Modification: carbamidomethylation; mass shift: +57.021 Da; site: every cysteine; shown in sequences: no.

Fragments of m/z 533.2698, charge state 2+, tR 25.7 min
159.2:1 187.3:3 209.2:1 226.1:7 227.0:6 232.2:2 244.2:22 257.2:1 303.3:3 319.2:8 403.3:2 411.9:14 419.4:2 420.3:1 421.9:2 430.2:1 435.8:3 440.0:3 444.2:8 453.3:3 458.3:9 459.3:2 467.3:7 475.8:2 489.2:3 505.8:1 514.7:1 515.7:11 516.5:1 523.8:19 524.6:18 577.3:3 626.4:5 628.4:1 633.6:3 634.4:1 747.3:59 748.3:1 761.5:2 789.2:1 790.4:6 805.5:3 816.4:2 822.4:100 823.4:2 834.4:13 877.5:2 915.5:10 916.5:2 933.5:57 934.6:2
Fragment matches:
y(8): 822.4
b(7): 747.3
b(9): 933.5
b(2): 244.2
parent-H2O^2: 523.8
y(8)^2: 411.9
b(8): 834.4
b(9)-H2O: 915.5
b(9)-H2O^2: 458.3
y(3): 319.2
b(2)-H2O: 226.1
y(6): 626.4
y(5): 489.2
y(8)-NH3: 805.5
b(5): 577.3
y(2): 232.2
y(8) isotope: 823.4
b(9) isotope: 934.6
b(7) isotope: 748.3
Best candidate: DQPVHGISVN (prob. 99%)
Elemental formula: C45H72N14O16
Calculated monoisotopic mass: 1064.5251 Da
Error: -0.0 ppm
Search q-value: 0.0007

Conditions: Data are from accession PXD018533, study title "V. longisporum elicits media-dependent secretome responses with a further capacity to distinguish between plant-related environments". The sample under study is from Verticillium longisporum. Experimental condition: strain: Vl43; material: culture supernatant (exoproteome); medium: simulated xylem medium; time: 4 days in test medium after 4 days pre-culture. The sample was digested using trypsin. Instrument used: LTQ Orbitrap Velos. Fragmentation used: CID. Fragment tolerance: 0.5 m/z.